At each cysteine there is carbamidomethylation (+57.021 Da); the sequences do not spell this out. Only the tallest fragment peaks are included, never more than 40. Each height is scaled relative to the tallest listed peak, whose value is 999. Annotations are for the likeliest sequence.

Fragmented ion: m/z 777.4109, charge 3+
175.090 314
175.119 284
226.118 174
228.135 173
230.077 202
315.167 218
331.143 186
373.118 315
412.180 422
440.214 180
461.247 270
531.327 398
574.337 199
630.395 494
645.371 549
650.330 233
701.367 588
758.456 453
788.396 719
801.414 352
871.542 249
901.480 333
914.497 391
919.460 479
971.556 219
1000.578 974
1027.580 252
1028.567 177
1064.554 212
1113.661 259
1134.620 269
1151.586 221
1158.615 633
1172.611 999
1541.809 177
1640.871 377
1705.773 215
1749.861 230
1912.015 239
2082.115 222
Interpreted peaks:
175.12	y1
919.46	y9
1172.61	y12
801.41	b7
914.50	b8
1027.58	b9
1158.62	b10
228.14	IGG internal
315.17	IGGS internal
440.21	PGVGE internal
Hits:
#1 RLTESVDLLMPGVGEIIGGSMR, probability 0.90
Modified residues: none | Formula: C99H172N28O32S2 | Calculated monoisotopic mass: 2329.2134 Da | Matched intensity: 29% | Cleavages seen: 6 of 21 | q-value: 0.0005 | From protein: Asparagine--tRNA ligase, cytoplasmic (NEMVEDRAFT_v1g184858, A7S2H8) | Location: 473-494 | Species: Nematostella vectensis

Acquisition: Biological source: Nematostella vectensis. Proteolysis was carried out with trypsin. Mass spectrometer used: Q Exactive. Where isotope peaks gave a fragment's charge, it was converted to its singly charged m/z.